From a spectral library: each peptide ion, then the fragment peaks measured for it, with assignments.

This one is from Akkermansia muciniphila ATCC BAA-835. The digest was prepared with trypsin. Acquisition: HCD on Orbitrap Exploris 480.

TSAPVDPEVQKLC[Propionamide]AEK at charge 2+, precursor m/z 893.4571
m/z=129.102, I=4, ann=y1-H2O
m/z=130.086, I=2, ann=y1-NH3
m/z=135.077, I=3
m/z=135.188, I=2
m/z=141.102, I=3, ann=AP-CO internal
m/z=147.113, I=6, ann=y1
m/z=161.092, I=2, ann=a2
m/z=169.097, I=3, ann=AP internal
m/z=169.133, I=13, ann=PV-CO internal
m/z=171.076, I=17, ann=b2-H2O
m/z=175.119, I=4
m/z=189.087, I=4, ann=b2
m/z=197.092, I=2
m/z=197.128, I=8, ann=PV internal
m/z=227.102, I=2, ann=PE internal
m/z=240.135, I=1
m/z=240.170, I=2
m/z=242.113, I=19, ann=b3-H2O
m/z=254.113, I=2
m/z=258.146, I=4, ann=y2-H2O
m/z=260.125, I=5, ann=b3
m/z=268.165, I=2, ann=APV internal
m/z=276.156, I=5, ann=y2
m/z=303.176, I=2
m/z=312.155, I=81, ann=PVD internal
m/z=326.172, I=2, ann=PEV internal
m/z=339.166, I=3, ann=b4-H2O
m/z=342.130, I=2, ann=DPE internal
m/z=347.192, I=8, ann=y3
m/z=357.177, I=8, ann=b4
m/z=383.192, I=23, ann=APVD internal
m/z=428.252, I=3, ann=a5
m/z=432.236, I=11
m/z=438.237, I=4, ann=b5-H2O
m/z=441.197, I=2, ann=VDPE internal
m/z=454.232, I=3, ann=PEVQ internal
m/z=456.246, I=5, ann=b5
m/z=509.238, I=1
m/z=521.238, I=16, ann=y4
m/z=535.259, I=2
m/z=538.252, I=4, ann=PVDPE internal
m/z=553.261, I=7, ann=b6-H2O
m/z=571.272, I=18, ann=b6
m/z=582.328, I=3, ann=PEVQK internal
m/z=608.324, I=39, ann=y10²⁺
m/z=616.317, I=2, ann=y5-H2O
m/z=634.323, I=10, ann=y5
m/z=637.318, I=4, ann=PVDPEV internal
m/z=665.837, I=20, ann=y11²⁺
m/z=678.296, I=4
m/z=691.344, I=1
m/z=695.410, I=5, ann=PEVQKL internal
m/z=715.371, I=3, ann=y12²⁺
m/z=715.875, I=4, ann=y12²⁺ iso1
m/z=744.380, I=2
m/z=754.892, I=4, ann=y13-H2O²⁺
m/z=755.391, I=5, ann=y13-NH3²⁺
m/z=762.417, I=10, ann=y6
m/z=763.898, I=97, ann=y13²⁺
m/z=765.377, I=3
m/z=791.414, I=2
m/z=797.370, I=2, ann=b8
m/z=799.417, I=24, ann=y14²⁺
m/z=799.918, I=26, ann=y14²⁺ iso1
m/z=810.437, I=1
m/z=842.933, I=3, ann=y15²⁺
m/z=843.438, I=4, ann=y15²⁺ iso1
m/z=869.457, I=3
m/z=871.443, I=2
m/z=873.451, I=4, ann=y7-NH3
m/z=875.440, I=2
m/z=876.408, I=2
m/z=877.353, I=2
m/z=884.449, I=6, ann=prec-H2O²⁺
m/z=884.950, I=7, ann=prec-NH3²⁺
m/z=885.440, I=3
m/z=887.761, I=2
m/z=890.477, I=13, ann=y7
m/z=896.445, I=2
m/z=940.500, I=3
m/z=989.545, I=10, ann=y8
m/z=1006.553, I=3
m/z=1069.529, I=6
m/z=1087.549, I=2
m/z=1118.586, I=4, ann=y9
m/z=1180.607, I=2
m/z=1184.564, I=2
m/z=1197.623, I=3, ann=y10-H2O
m/z=1215.641, I=100, ann=y10
m/z=1251.643, I=2
m/z=1252.650, I=2
m/z=1265.684, I=3, ann=b12
m/z=1266.664, I=2
m/z=1276.699, I=2
m/z=1313.649, I=2, ann=y11-NH3
m/z=1330.667, I=24, ann=y11
m/z=1429.740, I=7, ann=y12
m/z=1439.722, I=2, ann=b13
m/z=1483.716, I=2
m/z=1526.793, I=12, ann=y13
Confidence: 90%